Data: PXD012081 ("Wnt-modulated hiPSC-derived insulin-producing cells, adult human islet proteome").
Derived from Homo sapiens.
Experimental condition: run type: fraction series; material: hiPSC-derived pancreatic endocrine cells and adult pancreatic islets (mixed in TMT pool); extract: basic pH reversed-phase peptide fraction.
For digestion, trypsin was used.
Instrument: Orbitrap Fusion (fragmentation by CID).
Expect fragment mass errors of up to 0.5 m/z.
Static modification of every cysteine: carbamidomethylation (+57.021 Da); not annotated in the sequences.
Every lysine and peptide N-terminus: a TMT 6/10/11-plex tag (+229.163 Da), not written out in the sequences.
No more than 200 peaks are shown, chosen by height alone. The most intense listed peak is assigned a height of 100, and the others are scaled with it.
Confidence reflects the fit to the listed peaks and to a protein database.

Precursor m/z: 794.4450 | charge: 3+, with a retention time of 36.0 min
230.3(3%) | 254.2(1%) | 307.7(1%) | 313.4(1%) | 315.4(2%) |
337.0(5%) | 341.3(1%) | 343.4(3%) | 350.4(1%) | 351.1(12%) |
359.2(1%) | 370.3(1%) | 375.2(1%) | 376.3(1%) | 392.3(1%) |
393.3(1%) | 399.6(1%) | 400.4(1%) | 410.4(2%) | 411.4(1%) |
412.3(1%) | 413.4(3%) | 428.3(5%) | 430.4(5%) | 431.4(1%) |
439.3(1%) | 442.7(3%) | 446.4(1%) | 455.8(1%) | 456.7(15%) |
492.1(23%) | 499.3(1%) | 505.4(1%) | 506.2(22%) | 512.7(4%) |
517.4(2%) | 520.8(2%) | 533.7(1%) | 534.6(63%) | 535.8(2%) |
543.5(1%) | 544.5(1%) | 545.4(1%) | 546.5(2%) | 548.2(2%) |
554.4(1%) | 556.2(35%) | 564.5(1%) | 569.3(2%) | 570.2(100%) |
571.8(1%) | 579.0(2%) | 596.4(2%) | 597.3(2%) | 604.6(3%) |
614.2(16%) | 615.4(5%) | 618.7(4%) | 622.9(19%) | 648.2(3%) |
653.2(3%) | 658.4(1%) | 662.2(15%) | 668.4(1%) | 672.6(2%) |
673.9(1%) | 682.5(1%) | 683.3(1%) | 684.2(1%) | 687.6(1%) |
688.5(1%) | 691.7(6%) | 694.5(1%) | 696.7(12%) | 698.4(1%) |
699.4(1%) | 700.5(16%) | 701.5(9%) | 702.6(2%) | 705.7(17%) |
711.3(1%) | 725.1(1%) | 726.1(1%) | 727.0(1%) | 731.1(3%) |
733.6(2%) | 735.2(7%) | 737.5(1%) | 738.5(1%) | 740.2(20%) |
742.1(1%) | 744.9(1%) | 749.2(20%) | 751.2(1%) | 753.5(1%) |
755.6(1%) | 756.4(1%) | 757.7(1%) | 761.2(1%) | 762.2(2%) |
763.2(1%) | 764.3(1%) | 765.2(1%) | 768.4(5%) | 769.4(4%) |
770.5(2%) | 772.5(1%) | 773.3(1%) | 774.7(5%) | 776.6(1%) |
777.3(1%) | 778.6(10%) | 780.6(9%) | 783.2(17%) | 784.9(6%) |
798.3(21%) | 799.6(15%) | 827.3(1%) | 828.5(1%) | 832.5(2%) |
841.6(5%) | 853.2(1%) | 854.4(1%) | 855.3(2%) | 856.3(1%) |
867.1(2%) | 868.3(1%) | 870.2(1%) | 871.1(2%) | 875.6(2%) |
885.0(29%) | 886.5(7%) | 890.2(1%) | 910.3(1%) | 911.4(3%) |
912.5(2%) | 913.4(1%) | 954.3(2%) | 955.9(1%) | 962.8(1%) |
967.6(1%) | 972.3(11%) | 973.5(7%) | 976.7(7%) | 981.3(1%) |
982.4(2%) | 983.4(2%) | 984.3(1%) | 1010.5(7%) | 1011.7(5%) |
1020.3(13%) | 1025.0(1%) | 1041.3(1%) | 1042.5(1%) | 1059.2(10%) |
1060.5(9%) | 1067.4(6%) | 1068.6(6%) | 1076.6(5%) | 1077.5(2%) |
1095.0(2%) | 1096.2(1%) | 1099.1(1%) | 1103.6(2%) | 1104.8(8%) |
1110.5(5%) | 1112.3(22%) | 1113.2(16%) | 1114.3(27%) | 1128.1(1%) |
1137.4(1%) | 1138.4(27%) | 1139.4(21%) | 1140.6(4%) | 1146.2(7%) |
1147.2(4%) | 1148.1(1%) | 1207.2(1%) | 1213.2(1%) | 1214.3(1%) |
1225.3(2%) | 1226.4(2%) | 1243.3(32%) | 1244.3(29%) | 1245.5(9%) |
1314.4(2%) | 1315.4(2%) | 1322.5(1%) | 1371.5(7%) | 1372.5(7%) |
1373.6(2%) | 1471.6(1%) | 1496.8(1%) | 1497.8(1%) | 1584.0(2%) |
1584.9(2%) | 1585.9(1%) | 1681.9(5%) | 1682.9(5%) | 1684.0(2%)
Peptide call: LKPGGVGAPSSSSPSPSPSAR
Posterior probability: 99%
Molecular formula: C97[13C]8H175N27[15N]2O33; Bonds covered: 13 of 20; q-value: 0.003; Organism: Homo sapiens; Precursor neutral mass: 2380.313 Da
Marked peaks: y6 (614.2); y8 (798.3); y10 (972.3); y11 (1059.2); y12 (1146.2); y13 (1243.3); y15 (1371.5); y20++ (1020.3); b2 (700.5); b5 (911.4); b5++ (456.7); b6 (1010.5); b6++ (506.2); b7 (1067.4); b7++ (534.6); b8 (1138.4); b8++ (570.2); b10++ (662.2); b11++ (705.7); b12++ (749.2); b19++ (1068.6); b13-H2O++ (783.2); y7++ or b2++ (351.1); b11-NH3++ or b11-H2O++ (696.7); b12-NH3++ or b12-H2O++ (740.2); b15++ or y9 (885.0); b5 M+1 (912.5); b8 M+1 (1139.4); y12 M+1 (1147.2); y13 M+1 (1244.3); y15 M+1 (1372.5)